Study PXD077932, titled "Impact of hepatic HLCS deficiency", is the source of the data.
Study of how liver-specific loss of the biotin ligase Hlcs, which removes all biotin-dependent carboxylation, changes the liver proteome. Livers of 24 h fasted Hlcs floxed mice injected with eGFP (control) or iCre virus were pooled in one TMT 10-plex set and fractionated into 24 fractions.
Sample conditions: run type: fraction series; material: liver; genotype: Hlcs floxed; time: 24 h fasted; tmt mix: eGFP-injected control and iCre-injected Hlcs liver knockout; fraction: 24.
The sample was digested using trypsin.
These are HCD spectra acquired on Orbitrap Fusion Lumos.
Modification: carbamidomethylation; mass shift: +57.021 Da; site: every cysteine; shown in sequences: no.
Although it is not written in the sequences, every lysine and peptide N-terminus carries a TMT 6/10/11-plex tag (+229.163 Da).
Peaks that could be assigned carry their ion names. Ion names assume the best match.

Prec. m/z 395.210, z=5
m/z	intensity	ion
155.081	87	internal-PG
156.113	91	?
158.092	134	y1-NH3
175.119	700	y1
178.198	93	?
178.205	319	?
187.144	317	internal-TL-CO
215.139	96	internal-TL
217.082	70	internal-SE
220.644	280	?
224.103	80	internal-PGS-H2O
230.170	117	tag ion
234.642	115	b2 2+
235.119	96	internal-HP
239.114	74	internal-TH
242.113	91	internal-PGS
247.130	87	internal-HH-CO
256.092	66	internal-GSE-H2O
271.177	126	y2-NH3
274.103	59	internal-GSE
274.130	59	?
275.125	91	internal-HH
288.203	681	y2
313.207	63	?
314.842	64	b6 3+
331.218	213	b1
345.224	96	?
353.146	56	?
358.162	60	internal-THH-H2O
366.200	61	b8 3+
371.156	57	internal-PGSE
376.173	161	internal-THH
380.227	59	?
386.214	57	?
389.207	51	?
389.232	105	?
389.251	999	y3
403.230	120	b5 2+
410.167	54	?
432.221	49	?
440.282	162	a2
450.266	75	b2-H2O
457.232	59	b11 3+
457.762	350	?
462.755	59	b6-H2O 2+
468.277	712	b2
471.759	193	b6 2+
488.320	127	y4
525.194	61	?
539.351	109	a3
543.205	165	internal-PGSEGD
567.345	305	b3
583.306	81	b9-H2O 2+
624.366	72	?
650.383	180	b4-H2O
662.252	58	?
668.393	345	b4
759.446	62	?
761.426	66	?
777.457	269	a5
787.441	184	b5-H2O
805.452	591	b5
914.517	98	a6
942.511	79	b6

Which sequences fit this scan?
THVTHHPGSEGDVTLR (99%)

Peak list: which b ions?
b1, b2, b3, b4, b5, b6, b8 and b11.

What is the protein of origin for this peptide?
H-2 class I histocompatibility antigen, Q10 alpha chain (H2-Q10, P01898), residues 211 to 226.

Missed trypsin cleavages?
No missed sites.